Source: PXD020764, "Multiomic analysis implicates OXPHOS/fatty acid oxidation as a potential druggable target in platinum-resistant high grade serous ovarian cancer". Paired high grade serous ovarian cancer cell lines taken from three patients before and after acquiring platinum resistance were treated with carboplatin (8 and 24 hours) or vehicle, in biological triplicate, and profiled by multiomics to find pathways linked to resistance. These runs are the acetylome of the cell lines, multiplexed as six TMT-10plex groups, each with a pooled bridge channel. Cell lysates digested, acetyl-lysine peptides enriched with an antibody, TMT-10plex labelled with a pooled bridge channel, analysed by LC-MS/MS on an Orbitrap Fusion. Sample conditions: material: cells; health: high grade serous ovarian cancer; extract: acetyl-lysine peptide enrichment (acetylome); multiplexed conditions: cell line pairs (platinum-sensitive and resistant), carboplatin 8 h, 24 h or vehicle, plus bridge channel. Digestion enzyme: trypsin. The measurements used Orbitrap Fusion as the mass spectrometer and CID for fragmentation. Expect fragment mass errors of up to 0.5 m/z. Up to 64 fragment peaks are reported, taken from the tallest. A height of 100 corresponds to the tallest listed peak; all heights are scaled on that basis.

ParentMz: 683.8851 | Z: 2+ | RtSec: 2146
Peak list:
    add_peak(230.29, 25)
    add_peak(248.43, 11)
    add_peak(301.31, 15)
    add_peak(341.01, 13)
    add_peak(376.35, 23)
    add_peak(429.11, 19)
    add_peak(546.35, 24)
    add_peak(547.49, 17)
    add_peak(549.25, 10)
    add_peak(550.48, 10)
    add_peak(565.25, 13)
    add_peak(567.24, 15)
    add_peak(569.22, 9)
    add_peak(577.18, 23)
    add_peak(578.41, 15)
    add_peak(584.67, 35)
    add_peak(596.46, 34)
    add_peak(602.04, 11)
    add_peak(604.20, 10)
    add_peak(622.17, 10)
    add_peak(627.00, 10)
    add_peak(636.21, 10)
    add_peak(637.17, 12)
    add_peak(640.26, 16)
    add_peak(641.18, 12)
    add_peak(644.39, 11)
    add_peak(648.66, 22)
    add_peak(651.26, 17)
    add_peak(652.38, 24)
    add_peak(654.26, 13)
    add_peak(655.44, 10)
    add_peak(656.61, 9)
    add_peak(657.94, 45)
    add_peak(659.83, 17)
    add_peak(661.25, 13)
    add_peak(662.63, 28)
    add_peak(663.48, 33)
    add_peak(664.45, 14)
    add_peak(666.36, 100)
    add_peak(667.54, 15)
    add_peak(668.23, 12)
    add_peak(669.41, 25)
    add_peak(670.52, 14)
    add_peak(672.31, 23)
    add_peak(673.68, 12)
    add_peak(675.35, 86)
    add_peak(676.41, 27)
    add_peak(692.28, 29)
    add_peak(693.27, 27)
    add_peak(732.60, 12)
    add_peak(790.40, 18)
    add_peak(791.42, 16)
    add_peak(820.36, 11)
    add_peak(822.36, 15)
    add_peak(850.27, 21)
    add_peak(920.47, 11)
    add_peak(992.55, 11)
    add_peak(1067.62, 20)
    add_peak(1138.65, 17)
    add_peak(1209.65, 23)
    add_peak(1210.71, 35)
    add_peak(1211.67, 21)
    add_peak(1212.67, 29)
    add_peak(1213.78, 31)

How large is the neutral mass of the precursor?
1365.756 Da, found by subtracting 1.00728 from the m/z and multiplying the difference by 2.

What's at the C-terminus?
The residue is lysine (K).

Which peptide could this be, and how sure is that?
(+229.16)-AFEDEK(+42.01)K(+229.16) [secure, 98%]

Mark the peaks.
376.35	y1
546.35	y2
549.25	a3
577.18	b3
692.28	b4
790.40	y4

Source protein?
Proliferation-associated protein 2G4 (PA2G4, Q9UQ80), residues 282 to 288.

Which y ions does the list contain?
y1, y2 and y4.

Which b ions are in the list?
b3 and b4.